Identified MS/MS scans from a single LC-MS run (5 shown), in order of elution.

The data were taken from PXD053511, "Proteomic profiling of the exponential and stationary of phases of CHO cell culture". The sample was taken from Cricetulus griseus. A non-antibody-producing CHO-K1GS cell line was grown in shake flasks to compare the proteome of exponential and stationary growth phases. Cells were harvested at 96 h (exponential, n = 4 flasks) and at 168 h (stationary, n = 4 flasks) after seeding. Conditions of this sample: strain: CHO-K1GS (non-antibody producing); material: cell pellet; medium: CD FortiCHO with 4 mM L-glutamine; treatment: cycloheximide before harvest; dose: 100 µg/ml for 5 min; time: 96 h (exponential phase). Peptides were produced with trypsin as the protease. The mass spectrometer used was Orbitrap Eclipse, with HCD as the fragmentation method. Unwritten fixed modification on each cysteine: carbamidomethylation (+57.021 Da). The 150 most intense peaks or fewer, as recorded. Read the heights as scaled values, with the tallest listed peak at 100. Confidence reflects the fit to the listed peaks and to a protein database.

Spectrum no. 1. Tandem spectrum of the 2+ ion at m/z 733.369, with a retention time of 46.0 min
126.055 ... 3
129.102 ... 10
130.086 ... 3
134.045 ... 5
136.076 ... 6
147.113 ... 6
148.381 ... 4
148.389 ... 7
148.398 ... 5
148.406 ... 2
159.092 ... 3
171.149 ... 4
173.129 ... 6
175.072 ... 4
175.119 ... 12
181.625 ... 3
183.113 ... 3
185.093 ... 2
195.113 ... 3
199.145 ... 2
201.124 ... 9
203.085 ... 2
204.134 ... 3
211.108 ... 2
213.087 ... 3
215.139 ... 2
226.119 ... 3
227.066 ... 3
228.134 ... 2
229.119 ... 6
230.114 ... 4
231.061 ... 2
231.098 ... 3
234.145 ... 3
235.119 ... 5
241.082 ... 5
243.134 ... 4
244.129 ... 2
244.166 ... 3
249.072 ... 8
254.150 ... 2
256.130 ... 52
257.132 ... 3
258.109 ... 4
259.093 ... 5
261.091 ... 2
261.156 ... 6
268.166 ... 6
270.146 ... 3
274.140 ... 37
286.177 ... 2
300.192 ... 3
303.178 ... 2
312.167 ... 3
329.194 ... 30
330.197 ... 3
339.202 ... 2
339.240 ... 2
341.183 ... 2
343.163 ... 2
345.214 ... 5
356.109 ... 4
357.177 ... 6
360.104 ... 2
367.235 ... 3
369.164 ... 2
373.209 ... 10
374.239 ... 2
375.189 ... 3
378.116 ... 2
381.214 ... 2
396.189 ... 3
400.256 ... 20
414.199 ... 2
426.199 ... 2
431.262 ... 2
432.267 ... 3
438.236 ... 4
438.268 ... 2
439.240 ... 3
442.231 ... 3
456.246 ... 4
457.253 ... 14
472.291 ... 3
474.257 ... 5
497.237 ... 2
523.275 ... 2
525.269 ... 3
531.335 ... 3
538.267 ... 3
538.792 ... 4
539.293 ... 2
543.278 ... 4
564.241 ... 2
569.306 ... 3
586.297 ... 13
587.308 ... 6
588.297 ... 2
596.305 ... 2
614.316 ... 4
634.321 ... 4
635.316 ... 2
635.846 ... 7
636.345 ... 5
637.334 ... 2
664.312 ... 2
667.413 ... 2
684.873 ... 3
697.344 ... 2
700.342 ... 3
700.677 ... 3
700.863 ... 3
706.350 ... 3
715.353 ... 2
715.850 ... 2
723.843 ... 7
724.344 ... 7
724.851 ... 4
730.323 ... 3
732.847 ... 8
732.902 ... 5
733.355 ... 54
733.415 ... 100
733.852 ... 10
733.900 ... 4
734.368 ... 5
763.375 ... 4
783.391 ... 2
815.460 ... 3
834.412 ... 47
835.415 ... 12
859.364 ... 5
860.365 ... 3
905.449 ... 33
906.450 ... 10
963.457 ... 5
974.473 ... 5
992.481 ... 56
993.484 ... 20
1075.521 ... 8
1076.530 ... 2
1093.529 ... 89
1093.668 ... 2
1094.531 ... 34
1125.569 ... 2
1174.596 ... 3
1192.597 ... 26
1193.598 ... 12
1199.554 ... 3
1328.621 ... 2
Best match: SSVVTSATFEQPGR
Confidence: confident
Mods: none
Observed mass: 1464.723 Da
Peaks accounted for: 175.12 [y1+ +R]; 329.19 [y3+ +PG]; 457.25 [y4+ +Q]; 586.30 [y5+ +E]; 834.41 [y7+ +TF]; 905.45 [y8+ +A]; 992.48 [y9+ +S]; 1093.53 [y10+ +T]; 1192.60 [y11+ +V]; 175.07 [b2+ +SS]; 274.14 [b3+ +V]; 373.21 [b4+ +V]; 474.26 [b5+ +T]; 312.17 [y3-NH3+]; 439.24 [y4-H2O+]; 974.47 [y9-H2O+]; 1075.52 [y10-H2O+]; 538.27 [y10-H2O++]; 1174.60 [y11-H2O+]; 637.33 [y12-H2O++]; 256.13 [b3-H2O+]; 456.25 [b5-H2O+]; 543.28 [b6-H2O+]; 614.32 [b7-H2O+]; 345.21 [a4+]; 171.15 [int(VV-CO)]; 173.13 [int(VT-CO)]; 183.11 [int(VT-H2O)]; 199.15 [int(VV)]; 201.12 [int(VT)]; 226.12 [int(QP)]; 230.11 [int(EQ-CO)]; 258.11 [int(EQ)]; 268.17 [int(SVV-H2O)]; 286.18 [int(SVV)]; 300.19 [int(VVT)]; 257.13 [b3-H2O+ iso1]; 330.20 [y3+ iso1]; 835.42 [y7+ iso1]; 906.45 [y8+ iso1]; 993.48 [y9+ iso1]; 1076.53 [y10-H2O+ iso1]; 1094.53 [y10+ iso1]; 1193.60 [y11+ iso1]

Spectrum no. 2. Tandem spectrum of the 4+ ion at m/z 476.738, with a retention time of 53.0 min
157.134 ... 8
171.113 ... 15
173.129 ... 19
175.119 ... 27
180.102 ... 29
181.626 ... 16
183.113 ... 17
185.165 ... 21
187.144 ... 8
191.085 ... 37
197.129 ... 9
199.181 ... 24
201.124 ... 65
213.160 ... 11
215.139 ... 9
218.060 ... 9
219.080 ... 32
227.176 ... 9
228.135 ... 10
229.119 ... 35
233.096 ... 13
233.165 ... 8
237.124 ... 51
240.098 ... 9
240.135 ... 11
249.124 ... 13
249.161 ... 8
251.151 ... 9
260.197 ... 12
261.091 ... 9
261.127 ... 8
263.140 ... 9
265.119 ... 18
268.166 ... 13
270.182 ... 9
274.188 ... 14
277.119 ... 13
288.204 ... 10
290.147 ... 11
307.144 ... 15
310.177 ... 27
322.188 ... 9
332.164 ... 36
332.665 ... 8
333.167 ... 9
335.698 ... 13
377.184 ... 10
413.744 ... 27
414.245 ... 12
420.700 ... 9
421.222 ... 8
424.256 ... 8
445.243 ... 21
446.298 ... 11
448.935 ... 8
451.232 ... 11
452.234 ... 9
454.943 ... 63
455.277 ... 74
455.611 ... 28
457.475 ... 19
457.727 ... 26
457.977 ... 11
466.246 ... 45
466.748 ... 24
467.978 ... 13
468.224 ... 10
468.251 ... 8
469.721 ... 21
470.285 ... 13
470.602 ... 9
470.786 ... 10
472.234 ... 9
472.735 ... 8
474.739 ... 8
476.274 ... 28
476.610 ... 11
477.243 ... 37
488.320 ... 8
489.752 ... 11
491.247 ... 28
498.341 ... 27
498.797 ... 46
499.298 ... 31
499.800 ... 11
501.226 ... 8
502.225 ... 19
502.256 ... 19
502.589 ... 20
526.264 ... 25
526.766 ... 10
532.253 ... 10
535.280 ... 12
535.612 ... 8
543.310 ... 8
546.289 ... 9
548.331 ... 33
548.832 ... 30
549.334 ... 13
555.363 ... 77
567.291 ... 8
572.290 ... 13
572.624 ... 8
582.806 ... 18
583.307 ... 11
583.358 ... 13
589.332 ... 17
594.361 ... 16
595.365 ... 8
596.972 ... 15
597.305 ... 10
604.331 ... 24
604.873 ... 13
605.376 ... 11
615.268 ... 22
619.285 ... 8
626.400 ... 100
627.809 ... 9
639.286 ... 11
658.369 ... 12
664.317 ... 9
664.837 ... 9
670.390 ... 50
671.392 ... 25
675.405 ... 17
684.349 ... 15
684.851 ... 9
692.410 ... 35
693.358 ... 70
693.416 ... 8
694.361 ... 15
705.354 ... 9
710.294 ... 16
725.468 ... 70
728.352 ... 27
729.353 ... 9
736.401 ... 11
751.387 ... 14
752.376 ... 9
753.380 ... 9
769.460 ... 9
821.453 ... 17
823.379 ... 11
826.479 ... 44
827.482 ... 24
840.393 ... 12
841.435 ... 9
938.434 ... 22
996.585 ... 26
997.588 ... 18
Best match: DGQVHLFEHILNGHCK
Confidence: fairly confident
Mods: only the fixed ones
Observed mass: 1902.923 Da
Peaks accounted for: 307.14 [y2+ +CK]; 501.23 [y4+ +GH]; 615.27 [y5+ +N]; 728.35 [y6+ +L]; 841.44 [y7+ +I]; 421.22 [y7++]; 489.75 [y8++ +H]; 627.81 [y10++ +FE]; 684.35 [y11++ +L]; 502.26 [y12+++ +H]; 535.28 [y13+++ +V]; 596.97 [y15+++ +GQ]; 532.25 [b9++]; 693.36 [b12-H2O++]; 472.23 [parent-H2O++++]; 502.59 [y12+++ iso1]; 535.61 [y13+++ iso1]; 597.31 [y15+++ iso1]; 684.85 [y11++ iso1]; 729.35 [y6+ iso1]

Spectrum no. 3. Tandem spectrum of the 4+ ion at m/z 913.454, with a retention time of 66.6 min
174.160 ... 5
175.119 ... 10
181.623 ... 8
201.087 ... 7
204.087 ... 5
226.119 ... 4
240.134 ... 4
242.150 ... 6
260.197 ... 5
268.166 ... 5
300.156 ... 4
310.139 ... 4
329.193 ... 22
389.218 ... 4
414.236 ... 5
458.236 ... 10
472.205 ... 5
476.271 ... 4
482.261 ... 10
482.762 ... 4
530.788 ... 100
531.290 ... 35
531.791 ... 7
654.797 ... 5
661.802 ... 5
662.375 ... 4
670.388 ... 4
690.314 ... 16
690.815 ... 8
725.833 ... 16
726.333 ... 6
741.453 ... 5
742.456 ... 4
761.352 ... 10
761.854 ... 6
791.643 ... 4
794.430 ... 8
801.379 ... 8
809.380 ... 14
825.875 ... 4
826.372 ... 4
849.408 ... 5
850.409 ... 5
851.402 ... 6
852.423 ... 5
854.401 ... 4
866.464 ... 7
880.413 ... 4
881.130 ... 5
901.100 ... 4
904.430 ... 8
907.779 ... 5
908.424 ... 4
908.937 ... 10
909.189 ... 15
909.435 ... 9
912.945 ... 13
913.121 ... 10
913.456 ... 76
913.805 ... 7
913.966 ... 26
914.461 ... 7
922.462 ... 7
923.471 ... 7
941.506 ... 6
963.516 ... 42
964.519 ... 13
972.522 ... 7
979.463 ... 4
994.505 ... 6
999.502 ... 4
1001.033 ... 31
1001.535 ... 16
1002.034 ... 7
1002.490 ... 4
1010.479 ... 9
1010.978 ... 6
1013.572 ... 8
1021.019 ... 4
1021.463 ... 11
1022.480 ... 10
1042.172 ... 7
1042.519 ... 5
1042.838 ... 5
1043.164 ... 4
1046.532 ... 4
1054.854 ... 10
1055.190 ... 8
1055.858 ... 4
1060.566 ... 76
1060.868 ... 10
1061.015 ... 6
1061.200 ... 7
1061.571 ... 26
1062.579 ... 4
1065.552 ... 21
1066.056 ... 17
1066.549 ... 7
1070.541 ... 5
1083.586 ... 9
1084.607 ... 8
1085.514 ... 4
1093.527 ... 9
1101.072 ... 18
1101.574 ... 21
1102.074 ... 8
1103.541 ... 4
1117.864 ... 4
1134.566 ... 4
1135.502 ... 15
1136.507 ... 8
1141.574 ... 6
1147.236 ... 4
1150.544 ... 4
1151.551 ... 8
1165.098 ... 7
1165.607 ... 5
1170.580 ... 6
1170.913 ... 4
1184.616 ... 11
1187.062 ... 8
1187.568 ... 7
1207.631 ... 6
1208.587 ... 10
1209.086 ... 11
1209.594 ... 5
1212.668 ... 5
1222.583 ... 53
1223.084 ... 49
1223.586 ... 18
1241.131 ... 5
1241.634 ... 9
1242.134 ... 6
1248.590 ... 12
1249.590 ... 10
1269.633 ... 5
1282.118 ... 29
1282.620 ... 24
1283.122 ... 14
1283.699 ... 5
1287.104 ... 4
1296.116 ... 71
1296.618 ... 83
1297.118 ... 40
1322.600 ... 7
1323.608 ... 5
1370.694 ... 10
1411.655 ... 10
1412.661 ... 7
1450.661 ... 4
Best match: AAAEEPREPAAGGDGAAEGGVRPGGAAAFPPGFSVSEIK
Confidence: confident
Mods: none
Species: Cricetulus griseus
Observed mass: 3649.787 Da
Peaks accounted for: 260.20 [y2+ +IK]; 476.27 [y4+ +SE]; 662.38 [y6+ +SV]; 866.46 [y8+ +GF]; 963.52 [y9+ +P]; 482.26 [y9++]; 1060.57 [y10+ +P]; 530.79 [y10++]; 1207.63 [y11+ +F]; 972.52 [y20++]; 1001.03 [y21++ +G]; 1065.55 [y22++ +E]; 1101.07 [y23++ +A]; 1165.10 [y25++ +GA]; 1103.54 [y35+++]; 472.21 [b5+]; 854.40 [b8+ +PRE]; 1093.53 [b11+ +PAA]; 1150.54 [b12+ +G]; 1322.60 [b14+ +GD]; 661.80 [b14++]; 690.31 [b15++ +G]; 1450.66 [b16+ +A]; 725.83 [b16++]; 761.35 [b17++ +A]; 825.88 [b18++ +E]; 1010.48 [b22++]; 1151.55 [b26++]; 1187.06 [b27++ +A]; 1222.58 [b28++ +A]; 1296.12 [b29++ +F]; 1287.10 [b29-H2O++]; 909.19 [parent-NH3++++]; 913.46 [parent++++]; 201.09 [int(AE)]; 240.13 [int(PAA)]; 482.76 [y9++ iso1]; 531.29 [y10++ iso1]; 531.79 [y10++ iso2]; 690.82 [b15++ iso1]; 726.33 [b16++ iso1]; 761.85 [b17++ iso1]; 826.37 [b18++ iso1]; 909.44 [parent-NH3++++ iso1]; 964.52 [y9+ iso1]; 1001.54 [y21++ iso1]; 1002.03 [y21++ iso2]; 1010.98 [b22++ iso1]; 1066.06 [y22++ iso1]; 1066.55 [y22++ iso2]; 1101.57 [y23++ iso1]; 1102.07 [y23++ iso2]; 1165.61 [y25++ iso1]; 1187.57 [b27++ iso1]; 1223.08 [b28++ iso1]; 1223.59 [b28++ iso2]; 1296.62 [b29++ iso1]; 1297.12 [b29++ iso2]; 1323.61 [b14+ iso1]

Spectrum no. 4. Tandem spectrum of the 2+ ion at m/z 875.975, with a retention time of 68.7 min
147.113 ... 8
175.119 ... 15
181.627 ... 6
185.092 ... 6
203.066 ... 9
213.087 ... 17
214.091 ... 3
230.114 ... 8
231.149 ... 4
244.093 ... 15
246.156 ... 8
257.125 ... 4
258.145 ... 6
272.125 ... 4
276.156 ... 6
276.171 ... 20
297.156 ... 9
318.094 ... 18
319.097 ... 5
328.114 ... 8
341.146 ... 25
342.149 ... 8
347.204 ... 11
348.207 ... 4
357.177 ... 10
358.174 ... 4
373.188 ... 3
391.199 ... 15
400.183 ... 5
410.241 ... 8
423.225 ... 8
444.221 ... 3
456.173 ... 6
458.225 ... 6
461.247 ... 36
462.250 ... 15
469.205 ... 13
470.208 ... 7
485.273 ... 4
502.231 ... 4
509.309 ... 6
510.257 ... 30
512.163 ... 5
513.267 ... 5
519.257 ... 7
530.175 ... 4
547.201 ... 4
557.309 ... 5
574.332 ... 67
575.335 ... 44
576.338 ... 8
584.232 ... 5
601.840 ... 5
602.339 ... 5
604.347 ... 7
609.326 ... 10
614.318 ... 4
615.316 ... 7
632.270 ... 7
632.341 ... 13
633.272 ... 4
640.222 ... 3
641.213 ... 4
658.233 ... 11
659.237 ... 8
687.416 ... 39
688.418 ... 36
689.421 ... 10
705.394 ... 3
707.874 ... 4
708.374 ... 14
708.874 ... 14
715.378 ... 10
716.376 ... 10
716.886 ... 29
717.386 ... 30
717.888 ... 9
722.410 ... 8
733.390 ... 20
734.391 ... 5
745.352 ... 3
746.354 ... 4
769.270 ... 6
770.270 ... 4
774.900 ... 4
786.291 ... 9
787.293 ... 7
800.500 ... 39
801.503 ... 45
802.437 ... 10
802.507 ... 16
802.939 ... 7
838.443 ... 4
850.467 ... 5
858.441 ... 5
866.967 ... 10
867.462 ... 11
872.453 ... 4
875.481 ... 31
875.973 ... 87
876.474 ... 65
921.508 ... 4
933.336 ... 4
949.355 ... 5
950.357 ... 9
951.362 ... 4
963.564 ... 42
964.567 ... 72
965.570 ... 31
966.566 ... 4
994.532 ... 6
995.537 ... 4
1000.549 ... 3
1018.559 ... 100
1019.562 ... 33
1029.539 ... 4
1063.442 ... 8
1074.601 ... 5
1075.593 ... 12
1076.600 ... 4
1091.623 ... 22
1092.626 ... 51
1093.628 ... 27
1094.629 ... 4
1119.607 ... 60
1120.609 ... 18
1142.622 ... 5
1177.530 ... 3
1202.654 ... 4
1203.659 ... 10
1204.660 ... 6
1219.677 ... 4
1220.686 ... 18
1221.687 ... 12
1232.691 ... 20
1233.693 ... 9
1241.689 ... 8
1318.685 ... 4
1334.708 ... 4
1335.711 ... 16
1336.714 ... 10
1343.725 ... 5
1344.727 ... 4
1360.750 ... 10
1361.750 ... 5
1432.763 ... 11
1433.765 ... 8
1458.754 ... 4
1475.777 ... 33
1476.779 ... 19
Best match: FKDQLTPAQLVSFEK
Confidence: confident
Mods: none
Observed mass: 1749.935 Da
Peaks accounted for: 147.11 [y1+ +K]; 276.16 [y2+ +E]; 423.23 [y3+ +F]; 510.26 [y4+ +S]; 609.33 [y5+ +V]; 722.41 [y6+ +L]; 850.47 [y7+ +Q]; 921.51 [y8+ +A]; 1018.56 [y9+ +P]; 1119.61 [y10+ +T]; 1232.69 [y11+ +L]; 1360.75 [y12+ +Q]; 802.44 [y14++ +KD]; 276.17 [b2+ +FK]; 391.20 [b3+ +D]; 519.26 [b4+ +Q]; 632.34 [b5+ +L]; 733.39 [b6+ +T]; 1029.54 [b9+ +PAQ]; 1142.62 [b10+ +L]; 1241.69 [b11+ +V]; 258.15 [y2-H2O+]; 1000.55 [y9-H2O+]; 1343.73 [y12-NH3+]; 373.19 [b3-H2O+]; 502.23 [b4-NH3+]; 615.32 [b5-NH3+]; 715.38 [b6-H2O+]; 1458.75 [b13-NH3+]; 604.35 [a5+]; 705.39 [a6+]; 866.97 [parent-H2O++]; 875.97 [parent++]; 297.16 [int(PAQ)]; 357.18 [int(DQL)]; 410.24 [int(PAQL)]; 458.23 [int(DQLT)]; 485.27 [int(KDQL)]; 509.31 [int(PAQLV)]; 734.39 [b6+ iso1]; 802.94 [y14++ iso1]; 867.46 [parent-H2O++ iso1]; 876.47 [parent++ iso1]; 1019.56 [y9+ iso1]; 1120.61 [y10+ iso1]; 1233.69 [y11+ iso1]; 1344.73 [y12-NH3+ iso1]; 1361.75 [y12+ iso1]
Another precursor seems to contribute: SDDPDQQYLILNTAR/2 at m/z 874.93, with 175.12 [y1+]; 203.07 [b2+]; 246.16 [y2+]; 318.09 [b3+]; 347.20 [y3+]; 461.25 [y4+]; 530.18 [b5+]; 574.33 [y5+]; 658.23 [b6+]; 687.42 [y6+]; 786.29 [b7+]; 800.50 [y7+]; 949.36 [b8+]; 963.56 [y8+]; 1091.62 [y9+]; 1219.68 [y10+]; 1334.71 [y11+]

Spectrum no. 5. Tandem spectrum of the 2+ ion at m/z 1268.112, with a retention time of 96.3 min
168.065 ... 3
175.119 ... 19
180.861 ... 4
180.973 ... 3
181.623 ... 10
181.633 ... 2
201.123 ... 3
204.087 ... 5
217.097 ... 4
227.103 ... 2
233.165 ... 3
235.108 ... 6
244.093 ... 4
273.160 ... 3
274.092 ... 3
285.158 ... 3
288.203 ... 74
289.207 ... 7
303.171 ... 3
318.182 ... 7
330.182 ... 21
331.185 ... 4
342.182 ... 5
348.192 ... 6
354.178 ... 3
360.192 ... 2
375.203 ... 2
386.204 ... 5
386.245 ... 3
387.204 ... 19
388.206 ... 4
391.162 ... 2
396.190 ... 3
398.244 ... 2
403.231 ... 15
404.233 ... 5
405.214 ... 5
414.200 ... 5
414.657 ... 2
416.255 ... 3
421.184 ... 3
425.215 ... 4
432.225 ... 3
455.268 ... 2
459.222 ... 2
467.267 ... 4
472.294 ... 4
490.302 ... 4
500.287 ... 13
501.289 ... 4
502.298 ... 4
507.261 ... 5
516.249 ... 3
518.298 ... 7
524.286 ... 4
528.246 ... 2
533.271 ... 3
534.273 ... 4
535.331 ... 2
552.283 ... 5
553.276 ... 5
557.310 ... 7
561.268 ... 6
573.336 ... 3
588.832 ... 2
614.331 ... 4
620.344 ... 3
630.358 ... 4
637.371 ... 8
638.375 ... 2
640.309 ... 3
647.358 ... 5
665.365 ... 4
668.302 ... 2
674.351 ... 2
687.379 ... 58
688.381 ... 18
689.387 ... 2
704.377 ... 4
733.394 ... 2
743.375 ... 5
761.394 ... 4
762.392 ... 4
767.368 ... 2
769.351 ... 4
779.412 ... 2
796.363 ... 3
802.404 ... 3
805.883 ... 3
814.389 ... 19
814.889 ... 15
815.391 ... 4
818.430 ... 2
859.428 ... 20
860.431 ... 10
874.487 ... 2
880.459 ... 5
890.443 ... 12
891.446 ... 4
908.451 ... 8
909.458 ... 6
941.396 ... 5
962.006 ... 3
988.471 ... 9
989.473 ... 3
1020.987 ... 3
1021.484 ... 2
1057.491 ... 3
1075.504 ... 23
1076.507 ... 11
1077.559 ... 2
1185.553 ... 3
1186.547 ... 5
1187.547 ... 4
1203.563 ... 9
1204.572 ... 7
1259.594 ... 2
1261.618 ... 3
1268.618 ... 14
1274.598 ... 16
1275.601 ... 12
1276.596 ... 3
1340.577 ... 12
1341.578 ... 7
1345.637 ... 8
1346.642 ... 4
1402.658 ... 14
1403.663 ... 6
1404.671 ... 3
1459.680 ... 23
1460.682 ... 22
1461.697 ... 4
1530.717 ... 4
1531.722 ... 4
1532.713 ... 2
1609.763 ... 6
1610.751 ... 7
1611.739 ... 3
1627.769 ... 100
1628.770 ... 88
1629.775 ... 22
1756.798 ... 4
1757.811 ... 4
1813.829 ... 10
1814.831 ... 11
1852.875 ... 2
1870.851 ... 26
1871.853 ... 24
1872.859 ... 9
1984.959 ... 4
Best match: FSLFGLGGEPAGGAAQSEGDGGAVDLR
Confidence: confident
Mods: none
Observed mass: 2534.209 Da
Peaks accounted for: 175.12 [y1+ +R]; 288.20 [y2+ +L]; 403.23 [y3+ +D]; 502.30 [y4+ +V]; 573.34 [y5+ +A]; 630.36 [y6+ +G]; 687.38 [y7+ +G]; 802.40 [y8+ +D]; 859.43 [y9+ +G]; 988.47 [y10+ +E]; 1075.50 [y11+ +S]; 1203.56 [y12+ +Q]; 1274.60 [y13+ +A]; 1345.64 [y14+ +A]; 1402.66 [y15+ +G]; 1459.68 [y16+ +G]; 1530.72 [y17+ +A]; 1627.77 [y18+ +P]; 814.39 [y18++]; 1756.80 [y19+ +E]; 1813.83 [y20+ +G]; 1870.85 [y21+ +G]; 1020.99 [y23++ +GL]; 235.11 [b2+ +FS]; 348.19 [b3+ +L]; 552.28 [b5+ +FG]; 665.37 [b6+ +L]; 779.41 [b8+ +GG]; 908.45 [b9+ +E]; 1261.62 [b14+]; 386.20 [y3-NH3+]; 1057.49 [y11-H2O+]; 1185.55 [y12-H2O+]; 1609.76 [y18-H2O+]; 1610.75 [y18-NH3+]; 217.10 [b2-H2O+]; 330.18 [b3-H2O+]; 534.27 [b5-H2O+]; 647.36 [b6-H2O+]; 704.38 [b7-H2O+]; 761.39 [b8-H2O+]; 890.44 [b9-H2O+]; 524.29 [a5+]; 637.37 [a6+]; 880.46 [a9+]; 1259.59 [parent-NH3++]; 201.12 [int(SL)]; 227.10 [int(EP)]; 244.09 [int(GGE)]; 285.16 [int(GLGG)]; 318.18 [int(LFG)]; 354.18 [int(PAGGA)]; 375.20 [int(FGLG)]; 405.21 [int(SLFG)]; 425.22 [int(PAGGAA)]; 289.21 [y2+ iso1]; 331.19 [b3-H2O+ iso1]; 404.23 [y3+ iso1]; 638.38 [a6+ iso1]; 688.38 [y7+ iso1]; 689.39 [y7+ iso2]; 762.39 [b8-H2O+ iso1]; 814.89 [y18++ iso1]; 815.39 [y18++ iso2]; 860.43 [y9+ iso1]; 891.45 [b9-H2O+ iso1]; 909.46 [b9+ iso1]; 989.47 [y10+ iso1]; 1021.48 [y23++ iso1]; 1076.51 [y11+ iso1]; 1204.57 [y12+ iso1]; 1275.60 [y13+ iso1]; 1276.60 [y13+ iso2]; 1346.64 [y14+ iso1]; 1403.66 [y15+ iso1]; 1404.67 [y15+ iso2]; 1460.68 [y16+ iso1]; 1461.70 [y16+ iso2]; 1531.72 [y17+ iso1]; 1532.71 [y17+ iso2]; 1628.77 [y18+ iso1]; 1629.78 [y18+ iso2]; 1757.81 [y19+ iso1]; 1814.83 [y20+ iso1]; 1871.85 [y21+ iso1]; 1872.86 [y21+ iso2]